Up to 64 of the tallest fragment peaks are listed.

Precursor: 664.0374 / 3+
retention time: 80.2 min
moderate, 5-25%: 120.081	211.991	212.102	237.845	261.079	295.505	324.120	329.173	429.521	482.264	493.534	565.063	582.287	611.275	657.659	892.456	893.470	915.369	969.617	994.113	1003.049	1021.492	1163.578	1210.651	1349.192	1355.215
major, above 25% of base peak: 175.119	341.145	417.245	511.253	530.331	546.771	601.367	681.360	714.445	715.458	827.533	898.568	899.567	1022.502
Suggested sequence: VPEGVAGAPNEAALLALIER, probability 98%
PTMs: none
Precursor mass error: +0.4 ppm
Bond coverage: 11 of 19
Species: Mus musculus
Measured neutral mass: 1989.090 Da
Interpreted peaks: 175.119 [y1]; 212.102 [int. PN]; 341.145 [int. PNE]; 417.245 [y3]; 482.264 [b5]; 511.253 [int. PEGVAG]; 530.331 [y4]; 601.367 [y5]; 681.360 [b8]; 714.445 [y6]; 827.533 [y7]; 892.456 [b10]; 898.568 [y8]; 899.567 [y8 isotope]; 969.617 [y9]; 1021.492 [b11]; 1163.578 [b13]

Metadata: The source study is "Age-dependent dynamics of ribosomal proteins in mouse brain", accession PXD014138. Sample from Mus musculus. The sample: strain: CD-1 IGS. Proteins were subjected to digestion with trypsin. MS used: Orbitrap Fusion.